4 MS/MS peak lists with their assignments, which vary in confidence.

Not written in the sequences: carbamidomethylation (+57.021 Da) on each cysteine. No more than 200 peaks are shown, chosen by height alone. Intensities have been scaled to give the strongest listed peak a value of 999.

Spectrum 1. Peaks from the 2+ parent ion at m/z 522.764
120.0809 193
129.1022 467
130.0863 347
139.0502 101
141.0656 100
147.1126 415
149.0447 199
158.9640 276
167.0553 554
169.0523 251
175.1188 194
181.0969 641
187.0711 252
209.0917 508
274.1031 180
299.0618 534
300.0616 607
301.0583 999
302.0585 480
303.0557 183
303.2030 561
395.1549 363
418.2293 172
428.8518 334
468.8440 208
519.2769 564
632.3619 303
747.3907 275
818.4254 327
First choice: EPADITDGVK
Certainty: secure, 99%
Molecular formula: C44H73N11O18; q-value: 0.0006; Specificity: one end was not made by the enzyme
What each peak is: 147.1126 is y1; 303.2030 is y3; 418.2293 is y4; 519.2769 is y5; 632.3619 is y6; 747.3907 is y7; 818.4254 is y8; 129.1022 is y1-H2O; 130.0863 is y1-NH3; 209.0917 is b2-H2O; 395.1549 is b4-H2O; 274.1031 is internal-TDG

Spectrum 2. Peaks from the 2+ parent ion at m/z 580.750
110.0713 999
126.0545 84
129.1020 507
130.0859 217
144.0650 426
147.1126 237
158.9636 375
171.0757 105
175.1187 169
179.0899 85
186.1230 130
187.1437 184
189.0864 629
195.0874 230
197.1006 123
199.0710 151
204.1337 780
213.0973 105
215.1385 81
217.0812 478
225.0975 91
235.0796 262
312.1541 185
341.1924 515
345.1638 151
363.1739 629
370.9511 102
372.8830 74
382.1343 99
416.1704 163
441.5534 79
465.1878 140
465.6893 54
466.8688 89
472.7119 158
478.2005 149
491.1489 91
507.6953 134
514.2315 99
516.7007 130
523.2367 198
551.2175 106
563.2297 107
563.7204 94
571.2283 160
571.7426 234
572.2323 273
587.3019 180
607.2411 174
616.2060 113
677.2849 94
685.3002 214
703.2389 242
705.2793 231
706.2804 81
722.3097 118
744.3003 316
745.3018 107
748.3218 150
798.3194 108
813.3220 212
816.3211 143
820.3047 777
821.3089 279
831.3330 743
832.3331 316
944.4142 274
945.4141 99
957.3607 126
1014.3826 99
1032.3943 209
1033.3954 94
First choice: DTLSHEDHGK and a sodium ion in place of a proton (+21.982 Da), position not fixed by the fragments
Certainty: probable, 90%
What each peak is: 147.1126 is y1; 204.1337 is y2; 341.1924 is y3; 478.2005 is y4; 607.2411 is y5; 744.3003 is y6; 831.3330 is y7; 416.1704 is y7++; 944.4142 is y8; 472.7119 is y8++; 523.2367 is y9++; 217.0812 is b2; 820.3047 is b7; 957.3607 is b8; 1014.3826 is b9; 507.6953 is b9++; 129.1020 is y1-H2O; 130.0859 is y1-NH3; 186.1230 is y2-H2O; 813.3220 is y7-H2O; 514.2315 is y9-H2O++; 199.0710 is b2-H2O; 312.1541 is b3-H2O; 189.0864 is a2; 571.7426 is precursor-H2O++; 572.2323 is precursor-NH3++; 187.1437 is internal-TL-CO; 195.0874 is internal-HG; 197.1006 is internal-SH-CO; 215.1385 is internal-TL; 225.0975 is internal-SH; 491.1489 is internal-SHED[Cation:Na]; 110.0713 is imm(H); 745.3018 is y6 isotope; 821.3089 is b7 isotope; 832.3331 is y7 isotope; 945.4141 is y8 isotope

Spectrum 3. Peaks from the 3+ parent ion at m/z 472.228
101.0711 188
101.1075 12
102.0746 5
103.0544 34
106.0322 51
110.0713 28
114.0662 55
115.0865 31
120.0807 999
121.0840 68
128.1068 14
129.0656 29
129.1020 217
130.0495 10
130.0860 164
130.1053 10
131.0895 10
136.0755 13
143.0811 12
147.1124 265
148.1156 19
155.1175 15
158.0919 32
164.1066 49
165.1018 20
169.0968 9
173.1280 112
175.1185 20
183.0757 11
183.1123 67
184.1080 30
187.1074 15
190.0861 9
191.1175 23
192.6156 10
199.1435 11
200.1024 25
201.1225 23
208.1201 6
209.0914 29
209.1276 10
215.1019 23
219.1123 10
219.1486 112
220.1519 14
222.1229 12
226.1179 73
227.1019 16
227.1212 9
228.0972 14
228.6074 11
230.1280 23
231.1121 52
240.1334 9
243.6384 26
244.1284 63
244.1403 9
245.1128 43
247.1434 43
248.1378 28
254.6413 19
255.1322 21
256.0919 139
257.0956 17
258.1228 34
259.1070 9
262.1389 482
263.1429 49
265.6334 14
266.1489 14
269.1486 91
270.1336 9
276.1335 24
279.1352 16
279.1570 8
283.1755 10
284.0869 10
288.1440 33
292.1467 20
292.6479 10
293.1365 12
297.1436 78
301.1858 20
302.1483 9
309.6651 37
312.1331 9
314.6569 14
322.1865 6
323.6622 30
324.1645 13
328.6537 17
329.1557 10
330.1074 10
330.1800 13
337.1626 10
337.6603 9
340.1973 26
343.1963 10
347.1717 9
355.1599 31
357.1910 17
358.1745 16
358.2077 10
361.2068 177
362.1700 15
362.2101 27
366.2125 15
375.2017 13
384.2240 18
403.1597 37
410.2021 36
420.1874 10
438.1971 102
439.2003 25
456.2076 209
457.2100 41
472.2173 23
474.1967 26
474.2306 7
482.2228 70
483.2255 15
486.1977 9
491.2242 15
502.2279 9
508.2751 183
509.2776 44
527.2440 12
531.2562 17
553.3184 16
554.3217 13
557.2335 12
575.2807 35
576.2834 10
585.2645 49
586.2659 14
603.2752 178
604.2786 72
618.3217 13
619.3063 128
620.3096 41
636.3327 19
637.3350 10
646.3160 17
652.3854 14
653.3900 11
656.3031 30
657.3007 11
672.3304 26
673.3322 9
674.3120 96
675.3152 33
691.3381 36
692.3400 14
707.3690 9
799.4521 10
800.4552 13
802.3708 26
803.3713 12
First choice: unidentified

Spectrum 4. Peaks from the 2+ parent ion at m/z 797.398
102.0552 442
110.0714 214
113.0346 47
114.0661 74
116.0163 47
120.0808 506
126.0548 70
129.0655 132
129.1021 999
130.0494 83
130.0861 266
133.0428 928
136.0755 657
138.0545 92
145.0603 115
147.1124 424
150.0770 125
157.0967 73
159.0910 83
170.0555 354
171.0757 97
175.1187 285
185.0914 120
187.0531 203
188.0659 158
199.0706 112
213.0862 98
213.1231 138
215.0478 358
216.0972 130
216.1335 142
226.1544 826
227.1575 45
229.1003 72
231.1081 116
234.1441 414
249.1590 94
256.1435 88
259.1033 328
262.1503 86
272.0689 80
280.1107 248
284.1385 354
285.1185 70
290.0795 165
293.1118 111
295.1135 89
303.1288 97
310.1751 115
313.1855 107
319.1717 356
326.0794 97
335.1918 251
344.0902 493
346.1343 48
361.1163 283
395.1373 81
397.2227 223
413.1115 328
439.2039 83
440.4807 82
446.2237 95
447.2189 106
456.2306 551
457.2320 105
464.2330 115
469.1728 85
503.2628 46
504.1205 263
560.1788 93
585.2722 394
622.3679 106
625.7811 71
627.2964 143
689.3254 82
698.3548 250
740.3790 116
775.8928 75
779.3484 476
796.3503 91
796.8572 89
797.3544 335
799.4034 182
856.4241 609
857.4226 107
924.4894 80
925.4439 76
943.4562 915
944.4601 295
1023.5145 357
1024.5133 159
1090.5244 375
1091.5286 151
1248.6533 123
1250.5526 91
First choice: [Carbamyl]-SGASPKPWIYETSK
Certainty: probable, 90%
Molecular formula: C72H108N18O23; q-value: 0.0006
What each peak is: 147.1124 is y1; 234.1441 is y2; 335.1918 is y3; 464.2330 is y4; 627.2964 is y5; 740.3790 is y6; 1023.5145 is y8; 1248.6533 is y10; 188.0659 is b2; 259.1033 is b3; 346.1343 is b4; 129.1021 is y1-H2O; 130.0861 is y1-NH3; 216.1335 is y2-H2O; 446.2237 is y4-H2O; 170.0555 is b2-H2O; 231.1081 is a3; 216.0972 is internal-GAS; 313.1855 is internal-SPK; 397.2227 is internal-PWI; 622.3679 is internal-PKPWI; 689.3254 is internal-PWIYE; 102.0552 is imm(E); 136.0755 is imm(Y); 159.0910 is imm(W); 1024.5133 is y8 isotope

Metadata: Organism: Rattus norvegicus. Peptides were generated by digestion with trypsin.